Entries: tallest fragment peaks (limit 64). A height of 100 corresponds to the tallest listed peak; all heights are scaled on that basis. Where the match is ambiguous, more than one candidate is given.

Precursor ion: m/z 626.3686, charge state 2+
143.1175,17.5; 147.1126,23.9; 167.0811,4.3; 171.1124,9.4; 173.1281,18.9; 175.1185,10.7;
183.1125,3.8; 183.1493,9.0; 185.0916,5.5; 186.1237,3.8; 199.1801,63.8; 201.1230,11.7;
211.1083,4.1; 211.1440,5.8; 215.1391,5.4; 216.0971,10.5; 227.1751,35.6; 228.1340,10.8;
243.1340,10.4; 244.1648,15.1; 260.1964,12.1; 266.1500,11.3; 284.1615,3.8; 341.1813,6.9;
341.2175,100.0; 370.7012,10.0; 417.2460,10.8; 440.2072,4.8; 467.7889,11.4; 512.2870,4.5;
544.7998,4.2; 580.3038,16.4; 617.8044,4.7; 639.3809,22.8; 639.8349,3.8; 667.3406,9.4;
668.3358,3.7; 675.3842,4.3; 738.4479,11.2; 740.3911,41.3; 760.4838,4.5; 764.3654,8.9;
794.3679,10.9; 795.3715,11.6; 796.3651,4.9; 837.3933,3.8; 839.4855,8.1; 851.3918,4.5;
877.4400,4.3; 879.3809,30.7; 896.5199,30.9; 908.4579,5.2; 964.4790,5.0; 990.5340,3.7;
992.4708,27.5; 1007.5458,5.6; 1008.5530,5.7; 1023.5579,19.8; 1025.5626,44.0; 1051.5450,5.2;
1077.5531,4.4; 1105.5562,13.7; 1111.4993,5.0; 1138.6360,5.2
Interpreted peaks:
143.1175: VA-CO internal
147.1126: y1+
171.1124: VA internal
173.1281: TV-CO internal
183.1125: TV-H2O internal
183.1493: LP-CO internal
199.1801: a2+
201.1230: TV internal
211.1440: LP internal
215.1391: LE-CO internal
227.1751: b2+
228.1340: NL internal
243.1340: LE internal
244.1648: y2+
341.2175: y3+
639.3809: y6+
738.4479: y7+
896.5199: y9+
1007.5458: y10-H2O+
1008.5530: y10-H2O+ isotope
1025.5626: y10+
1138.6360: y11+
Call: ILEGTVANLPPK
Estimated confidence: firm, 99%
Mods: none
Elemental formula: C57H98N14O17
Monoisotopic mass: 1250.7234 Da
Mass error: -0.6 ppm
Intensity explained: 55%
Taxon: Bdellovibrio bacteriovorus
Neutral mass: 1250.723 Da

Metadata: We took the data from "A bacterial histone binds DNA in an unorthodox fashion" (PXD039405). Sample details: organism: Bdellovibrio bacteriovorus; material: cells; extract: whole cell extract; method: Q Exactive, HCD, 120 min gradient. enzyme=trypsin. MS2 fragmentation method: HCD.